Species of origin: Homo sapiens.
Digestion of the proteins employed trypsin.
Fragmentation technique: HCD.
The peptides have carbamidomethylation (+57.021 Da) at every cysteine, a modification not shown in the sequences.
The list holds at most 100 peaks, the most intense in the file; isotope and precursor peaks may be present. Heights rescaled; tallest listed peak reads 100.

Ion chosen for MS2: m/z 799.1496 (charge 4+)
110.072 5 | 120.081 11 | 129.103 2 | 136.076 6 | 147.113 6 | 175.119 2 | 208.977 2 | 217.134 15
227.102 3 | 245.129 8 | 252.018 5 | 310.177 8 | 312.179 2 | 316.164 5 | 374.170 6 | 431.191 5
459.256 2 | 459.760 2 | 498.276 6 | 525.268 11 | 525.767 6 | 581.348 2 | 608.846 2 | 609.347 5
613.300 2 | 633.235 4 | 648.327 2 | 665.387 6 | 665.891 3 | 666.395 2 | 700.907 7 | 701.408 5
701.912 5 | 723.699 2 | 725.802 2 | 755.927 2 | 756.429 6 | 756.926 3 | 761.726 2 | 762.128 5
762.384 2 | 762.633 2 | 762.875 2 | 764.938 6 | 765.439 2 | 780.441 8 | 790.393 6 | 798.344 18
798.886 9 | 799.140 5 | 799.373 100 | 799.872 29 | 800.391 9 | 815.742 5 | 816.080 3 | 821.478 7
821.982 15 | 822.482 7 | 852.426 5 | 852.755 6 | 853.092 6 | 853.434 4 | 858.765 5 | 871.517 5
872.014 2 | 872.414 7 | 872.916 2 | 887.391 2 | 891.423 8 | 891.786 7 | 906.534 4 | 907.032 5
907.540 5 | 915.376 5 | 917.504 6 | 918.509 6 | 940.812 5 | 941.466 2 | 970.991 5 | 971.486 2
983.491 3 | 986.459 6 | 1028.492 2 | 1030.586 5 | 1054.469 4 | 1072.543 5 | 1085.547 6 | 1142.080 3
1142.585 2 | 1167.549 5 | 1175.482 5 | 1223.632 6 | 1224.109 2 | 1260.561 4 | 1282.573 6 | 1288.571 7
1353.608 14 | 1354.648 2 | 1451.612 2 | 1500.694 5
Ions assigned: 175.119 (y1 +R); 498.276 (y4 +HVS); 613.300 (y5 +D); 525.268 (y8++ +IHW); 970.991 (y16++); 1028.492 (y17++ +D); 723.699 (y18+++ +L); 815.742 (y20+++ +YL); 983.491 (y24+++); 245.129 (b2 +FP); 374.170 (b3 +E); 1072.543 (b18++); 217.134 (a2); 110.072 (immonium H); 120.081 (immonium F); 136.076 (immonium Y); 525.767 (y8++ iso1); 816.080 (y20+++ iso1); 971.486 (y16++ iso1)
Sequence: FPEFVQYLLDVHRPVGMDIHWDHVSR with an M+1 precursor
Est. probability: 0.85
Competing matches: FPEFVQ(deam)YLLDVHRPVGMDIHWDHVSR (0.05)
Deamidation and a 13C precursor both add about 1 Da.
Mods: none; Molecular formula: C148H214N40O38S; Theoretical neutral mass: 3191.5763 Da; Taxon: Homo sapiens; Observed mass: 3192.569 Da (M+1 peak); Order not shown by the fragments: F1-P2, F4-Q6, Y7-L8, V11-D18, I19-W21, H23-S25